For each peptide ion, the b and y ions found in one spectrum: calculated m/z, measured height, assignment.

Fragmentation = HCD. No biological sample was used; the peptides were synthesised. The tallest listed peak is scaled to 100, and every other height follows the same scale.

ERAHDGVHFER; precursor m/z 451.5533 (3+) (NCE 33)
```text
175.119=31 y1,
226.119=3 y3^2,
247.627=9 b4^2,
286.151=8 b2,
294.648=100 y4^2,
304.162=14 y2,
305.141=21 b5^2,
333.651=44 b6^2,
344.182=5 y5^2,
357.188=4 b3,
372.693=26 y6^2,
383.186=4 b7^2,
430.206=5 y7^2,
451.230=93 y3,
451.715=9 b8^2,
494.247=12 b4,
498.736=4 y8^2,
525.249=2 b9^2,
534.255=2 y9^2,
588.289=63 y4,
589.771=2 b10^2,
609.274=36 b5,
666.295=22 b6,
687.357=5 y5,
744.379=11 y6,
765.364=26 b7,
859.406=6 y7
```

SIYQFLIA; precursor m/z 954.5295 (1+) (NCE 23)
```text
492.245=27 b4,
639.314=69 b5,
752.398=100 b6,
865.482=51 b7
```

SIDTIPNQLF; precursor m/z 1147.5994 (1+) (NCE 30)
```text
166.086=7 y1,
201.123=14 b2,
279.170=2 y2,
316.150=9 b3,
407.229=13 y3,
417.198=31 b4,
521.272=4 y4,
530.282=4 b5,
618.325=100 y5,
731.409=4 y6,
869.436=2 b8
```

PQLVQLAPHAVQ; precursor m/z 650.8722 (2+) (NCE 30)
```text
147.076=35 y1,
226.119=100 b2,
246.145=9 y2,
317.182=3 y3,
339.203=69 b3,
438.271=25 b4,
454.241=13 y4,
492.785=51 b9^2,
528.303=55 b10^2,
551.294=67 y5,
566.330=12 b5,
577.838=20 b11^2,
602.346=3 y11^2,
622.331=30 y6,
679.414=11 b6,
735.415=13 y7,
750.451=13 b7,
863.473=17 y8,
962.542=23 y9,
984.562=4 b9,
1055.600=2 b10,
1075.626=24 y10,
1154.668=3 b11,
1203.684=3 y11
```